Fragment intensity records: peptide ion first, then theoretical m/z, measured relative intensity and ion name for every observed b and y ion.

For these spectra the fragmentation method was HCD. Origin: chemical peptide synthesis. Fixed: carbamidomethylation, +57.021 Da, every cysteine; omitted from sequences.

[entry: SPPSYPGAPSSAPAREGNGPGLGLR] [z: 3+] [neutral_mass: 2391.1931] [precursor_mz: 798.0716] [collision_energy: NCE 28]
Ion m/z    rel. int.  label
175.119    2.0        y1+
185.092    14.0       b2+
282.145    4.0        b3+
369.177    5.0        b4+
532.240    9.0        b5+
757.352    1.0        b8+
818.432    15.0       y17++
840.469    1.0        y9+
853.950    2.0        y18++
882.461    7.0        y19++
930.987    100.0      y20++
1012.519   9.0        y21++
1056.035   11.0       y22++
1104.561   53.0       y23++

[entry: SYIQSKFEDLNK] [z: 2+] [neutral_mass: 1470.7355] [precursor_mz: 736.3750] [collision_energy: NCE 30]
Ion m/z    rel. int.  label
147.113    24.0       y1+
251.103    100.0      b2+
261.156    40.0       y2+
364.187    28.0       b3+
374.240    33.0       y3+
489.267    16.0       y4+
492.245    7.0        b4+
554.785    14.0       y9++
611.327    48.0       y10++
618.309    12.0       y5+
692.859    11.0       y11++
765.378    36.0       y6+
854.441    7.0        b7+
893.473    26.0       y7+
980.505    70.0       y8+
983.483    7.0        b8+
1098.510   15.0       b9+
1108.563   34.0       y9+
1211.594   7.0        b10+
1221.647   22.0       y10+

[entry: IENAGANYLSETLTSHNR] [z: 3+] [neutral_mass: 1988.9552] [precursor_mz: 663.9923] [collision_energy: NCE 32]
Ion m/z    rel. int.  label
175.119    6.0        y1+
243.134    56.0       b2+
289.162    12.0       y2+
307.654    2.0        y5++
357.177    21.0       b3+
364.196    3.0        y6++
414.720    2.0        y7++
426.221    14.0       y3+
428.214    5.0        b4+
479.241    2.0        y8++
513.253    28.0       y4+
522.757    11.0       y9++
579.299    13.0       y10++
614.300    45.0       y5+
660.831    13.0       y11++
717.852    20.0       y12++
727.385    22.0       y6+
753.371    8.0        y13++
781.882    39.0       y14++
817.400    19.0       y15++
828.432    36.0       y7+
833.379    4.0        b8+
874.422    36.0       y16++
938.943    12.0       y17++
957.475    28.0       y8+
1044.507   100.0      y9+
1157.591   50.0       y10+
1320.654   18.0       y11+
1434.697   12.0       y12+
1505.734   2.0        y13+
1562.756   3.0        y14+

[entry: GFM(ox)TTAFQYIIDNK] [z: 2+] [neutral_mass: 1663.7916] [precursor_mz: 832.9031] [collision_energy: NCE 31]
Ion m/z    rel. int.  label
147.113    41.4       y1+
205.097    34.3       b2+
261.156    67.1       y2+
352.133    40.0       b3+
376.183    90.0       y3+
453.180    14.3       b4+
489.267    100.0      y4+
554.228    8.6        b5+
602.351    47.1       y5+
625.265    10.0       b6+
765.414    51.4       y6+
893.473    34.3       y7+
1040.541   87.2       y8+
1111.578   90.0       y9+
1212.626   54.3       y10+
1313.674   57.1       y11+

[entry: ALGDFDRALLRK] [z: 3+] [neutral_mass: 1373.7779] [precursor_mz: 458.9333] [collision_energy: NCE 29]
Ion m/z    rel. int.  label
185.128    6.0        b2+
378.764    3.0        y6++
509.811    10.0       y8++
567.325    4.0        y9++
595.836    100.0      y10++
652.378    11.0       y11++

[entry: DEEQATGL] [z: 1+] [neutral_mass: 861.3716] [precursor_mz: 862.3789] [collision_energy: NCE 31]
Ion m/z    rel. int.  label
189.123    12.0       y2+
245.077    100.0      b2+
290.171    10.0       y3+
361.208    10.0       y4+
374.119    93.0       b3+
489.267    5.0        y5+
502.178    51.0       b4+
573.215    62.0       b5+
674.263    14.0       b6+

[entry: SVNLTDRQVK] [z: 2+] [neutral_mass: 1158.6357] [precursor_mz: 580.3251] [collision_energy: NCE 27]
Ion m/z    rel. int.  label
147.113    30.0       y1+
187.108    35.0       b2+
246.181    9.0        y2+
301.151    46.0       b3+
414.235    11.0       b4+
430.253    8.0        y7++
457.738    9.0        b8++
487.275    100.0      y8++
507.272    4.0        b9++
530.341    36.0       y4+
536.809    13.0       y9++
630.309    5.0        b6+
645.368    9.0        y5+
746.416    48.0       y6+
786.410    7.0        b7+
859.500    23.0       y7+
914.469    19.0       b8+
973.543    55.0       y8+
1013.537   38.0       b9+

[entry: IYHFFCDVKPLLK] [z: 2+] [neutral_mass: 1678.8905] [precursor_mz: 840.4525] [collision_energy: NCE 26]
Ion m/z    rel. int.  label
147.113    4.0        y1+
260.197    5.0        y2+
414.214    40.0       b3+
470.334    30.0       y4+
561.282    15.0       b4+
598.429    9.0        y5+
633.849    5.0        y10++
697.497    12.0       y6+
702.379    100.0      y11++
708.350    11.0       b5+
710.858    6.0        b11++
767.400    21.0       b12++
783.911    23.0       y12++
812.524    5.0        y7+
868.381    5.0        b6+
972.555    14.0       y8+
983.408    16.0       b7+
1082.476   18.0       b8+
1119.623   36.0       y9+
1210.571   20.0       b9+
1266.692   37.0       y10+
1403.750   9.0        y11+
1420.708   4.0        b11+
1533.792   2.0        b12+

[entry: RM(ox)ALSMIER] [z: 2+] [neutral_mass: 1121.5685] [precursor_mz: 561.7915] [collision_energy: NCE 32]
Ion m/z    rel. int.  label
175.119    100.0      y1+
304.162    4.0        y2+
417.246    2.0        y3+
474.736    2.0        b8++
548.286    4.0        y4+
575.297    6.0        b5+
635.318    9.0        y5+
706.337    18.0       b6+
819.439    26.0       y7+
948.464    15.0       b8+
966.475    9.0        y8+

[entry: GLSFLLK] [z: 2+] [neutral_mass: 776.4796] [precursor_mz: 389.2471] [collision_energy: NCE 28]
Ion m/z    rel. int.  label
147.113    11.0       y1+
171.113    20.0       b2+
258.145    3.0        b3+
260.197    19.0       y2+
373.281    13.0       y3+
520.349    10.0       y4+
607.381    100.0      y5+

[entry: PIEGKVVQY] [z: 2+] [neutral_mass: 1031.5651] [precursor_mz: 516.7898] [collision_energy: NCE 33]
Ion m/z    rel. int.  label
182.081    36.0       y1+
211.144    78.0       b2+
310.140    19.0       y2+
312.689    3.0        b6++
340.187    27.0       b3+
362.224    7.0        b7++
397.208    10.0       b4+
409.208    7.0        y3+
426.253    7.0        b8++
508.277    12.0       y4+
525.303    25.0       b5+
624.372    36.0       b6+
693.393    34.0       y6+
723.440    30.0       b7+
822.436    100.0      y7+
851.499    12.0       b8+
935.520    37.0       y8+